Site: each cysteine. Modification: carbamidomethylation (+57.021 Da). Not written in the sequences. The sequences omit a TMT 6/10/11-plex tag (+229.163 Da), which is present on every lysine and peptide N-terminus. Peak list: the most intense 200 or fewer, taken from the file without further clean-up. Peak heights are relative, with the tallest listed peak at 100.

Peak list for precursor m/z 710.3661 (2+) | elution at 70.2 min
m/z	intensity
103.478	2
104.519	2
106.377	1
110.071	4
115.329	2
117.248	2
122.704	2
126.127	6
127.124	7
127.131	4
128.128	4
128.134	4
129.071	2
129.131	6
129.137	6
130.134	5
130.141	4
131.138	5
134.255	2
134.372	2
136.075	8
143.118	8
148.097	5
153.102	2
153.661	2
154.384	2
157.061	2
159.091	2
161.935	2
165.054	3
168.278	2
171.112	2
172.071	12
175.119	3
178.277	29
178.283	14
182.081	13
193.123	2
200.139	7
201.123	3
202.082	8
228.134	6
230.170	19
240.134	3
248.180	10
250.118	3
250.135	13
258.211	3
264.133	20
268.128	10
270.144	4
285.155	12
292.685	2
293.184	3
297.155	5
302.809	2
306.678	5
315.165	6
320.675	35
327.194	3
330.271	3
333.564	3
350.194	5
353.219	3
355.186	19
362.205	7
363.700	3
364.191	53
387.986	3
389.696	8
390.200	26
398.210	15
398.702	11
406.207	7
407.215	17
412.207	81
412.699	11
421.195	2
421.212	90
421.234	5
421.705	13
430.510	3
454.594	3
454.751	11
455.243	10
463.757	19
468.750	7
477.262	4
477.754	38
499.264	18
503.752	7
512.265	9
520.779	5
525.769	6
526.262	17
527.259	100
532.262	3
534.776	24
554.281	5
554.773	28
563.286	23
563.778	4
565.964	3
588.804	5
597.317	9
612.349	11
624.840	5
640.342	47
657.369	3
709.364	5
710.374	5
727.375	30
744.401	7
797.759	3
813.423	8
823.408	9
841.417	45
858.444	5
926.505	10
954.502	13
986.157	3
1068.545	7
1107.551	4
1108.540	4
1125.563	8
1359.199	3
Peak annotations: 182.081 [y1 +Y], 390.200 [b1 +C], 527.259 [b2 +H], 640.342 [b3 +L], 727.375 [b4 +S], 841.417 [b5 +N], 421.212 [b5^2+], 954.502 [b6 +L], 477.754 [b6^2+], 1068.545 [b7 +N], 534.776 [b7^2+], 1125.563 [b8 +G], 563.286 [b8^2+], 823.408 [b5-H2O], 412.207 [b5-H2O^2+], 412.699 [b5-NH3^2+], 468.750 [b6-H2O^2+], 525.769 [b7-H2O^2+], 526.262 [b7-NH3^2+], 1107.551 [b8-H2O], 1108.540 [b8-NH3], 554.281 [b8-H2O^2+], 554.773 [b8-NH3^2+], 362.205 [a1], 499.264 [a2], 612.349 [a3], 813.423 [a5], 926.505 [a6], 143.118 [internal-GL-CO], 171.112 [internal-GL], 172.071 [internal-NG], 200.139 [internal-NL-CO], 201.123 [internal-LS], 202.082 [internal-SN], 228.134 [internal-NL], 285.155 [internal-LNG], 297.155 [internal-LSN-H2O], 315.165 [internal-LSN], 110.071 [immonium H], 136.075 [immonium Y], 230.170 [intact tag], 126.127 [tag reporter], 127.124 [tag reporter], 127.131 [tag reporter], 128.128 [tag reporter], 128.134 [tag reporter], 129.131 [tag reporter], 129.137 [tag reporter], 130.134 [tag reporter], 130.141 [tag reporter], 131.138 [tag reporter]
Best match: CHLSNLNGLY
Certainty: 0.99
Monoisotopic mass: 1418.7179 Da
Share of listed intensity explained: 62%
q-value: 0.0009
Protein: Ficolin 2 (FCN2, A0A8C0PRX5)
Neutral mass: 1418.718 Da
Specificity: one end was not made by the enzyme

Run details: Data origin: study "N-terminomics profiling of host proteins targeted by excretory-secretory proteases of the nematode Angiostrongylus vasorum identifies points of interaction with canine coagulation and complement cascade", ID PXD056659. Organisms in this study: Canis lupus familiaris and Angiostrongylus vasorum. Experimental condition: material: plasma (citrate); health: healthy; tmt channels: Angiostrongylus vasorum ESP-treated and PBS control, 5 dogs each; extract: post-polymer N-terminal peptides (TAILS). The proteins underwent trypsin digestion. Which instrument and fragmentation? Orbitrap Fusion Lumos and HCD.